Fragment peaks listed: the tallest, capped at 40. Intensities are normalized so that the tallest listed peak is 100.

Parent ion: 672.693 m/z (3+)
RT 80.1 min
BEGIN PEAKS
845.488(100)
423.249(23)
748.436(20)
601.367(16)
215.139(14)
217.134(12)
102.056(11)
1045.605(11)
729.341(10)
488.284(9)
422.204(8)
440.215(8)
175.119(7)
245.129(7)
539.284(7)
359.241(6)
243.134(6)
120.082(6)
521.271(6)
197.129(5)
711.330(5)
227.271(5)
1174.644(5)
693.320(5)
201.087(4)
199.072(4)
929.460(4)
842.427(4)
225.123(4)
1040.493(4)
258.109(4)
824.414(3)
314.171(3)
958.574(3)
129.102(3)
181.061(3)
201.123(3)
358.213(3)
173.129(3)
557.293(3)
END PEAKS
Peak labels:
mz,ion
175.119,y(1)
359.241,y(3)
488.284,y(4)
601.367,y(5)
748.436,y(6)
845.488,y(7)
423.249,y(7)++
958.574,y(8)
1045.605,y(9)
1174.644,y(10)
243.134,b(2)
557.293,b(6)
729.341,b(8)
842.427,b(9)
225.123,b(2)-H2O
440.215,b(5)-H2O
539.284,b(6)-H2O
711.330,b(8)-H2O
824.414,b(9)-H2O
1040.493,b(11)-H2O
102.056,a(1)
215.139,a(2)
173.129,int(TV-CO)
201.087,int(EA)
201.123,int(TV)
217.134,int(PF-CO)
245.129,int(PF)
314.171,int(LEA)
358.213,int(LPF)
120.082,immonium F
Best match: EIGGTVGDIESLPFLEAIR (confidence 99%)
PTMs: none
Chemical formula: C90H146N22O30
Explained intensity: 87%
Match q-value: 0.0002
Neutral mass: 2015.057 Da

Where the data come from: Protein digestion was performed with trypsin. Frag. method: HCD.